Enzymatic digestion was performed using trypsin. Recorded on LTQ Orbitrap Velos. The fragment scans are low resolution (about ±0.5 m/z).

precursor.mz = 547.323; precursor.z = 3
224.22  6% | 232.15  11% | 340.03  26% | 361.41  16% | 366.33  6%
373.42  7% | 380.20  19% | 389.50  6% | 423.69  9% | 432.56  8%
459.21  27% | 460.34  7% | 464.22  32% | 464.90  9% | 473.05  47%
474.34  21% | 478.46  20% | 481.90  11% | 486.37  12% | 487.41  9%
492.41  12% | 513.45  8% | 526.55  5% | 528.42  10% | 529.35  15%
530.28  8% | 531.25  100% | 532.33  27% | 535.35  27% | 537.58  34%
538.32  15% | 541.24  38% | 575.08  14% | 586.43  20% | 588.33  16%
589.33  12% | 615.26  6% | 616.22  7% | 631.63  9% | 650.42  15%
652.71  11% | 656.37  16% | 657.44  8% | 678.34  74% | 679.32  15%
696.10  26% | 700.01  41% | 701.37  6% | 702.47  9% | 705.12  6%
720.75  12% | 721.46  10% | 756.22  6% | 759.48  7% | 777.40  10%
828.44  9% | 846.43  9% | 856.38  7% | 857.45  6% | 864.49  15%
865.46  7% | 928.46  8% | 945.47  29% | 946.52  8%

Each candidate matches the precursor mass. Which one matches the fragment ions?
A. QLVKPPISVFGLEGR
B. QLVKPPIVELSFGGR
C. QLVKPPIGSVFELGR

A, QLVKPPISVFGLEGR. The b and y ions that match come to 17 for A, 9 for B and 12 for C.

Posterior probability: 99%
What each peak is:
224.22: b2-H2O
232.15: y2
473.05: b9-H2O^2
474.34: y4
481.90: b9^2
531.25: y5
532.33: y5 isotope
537.58: y10^2
541.24: p-H2O^3
575.08: b11-H2O^2
586.43: y11^2
631.63: b12-H2O^2
650.42: y12^2
678.34: y6
679.32: y6 isotope
696.10: b13-H2O^2
700.01: y13^2
705.12: b13^2
777.40: y7
864.49: y8
865.46: y8 isotope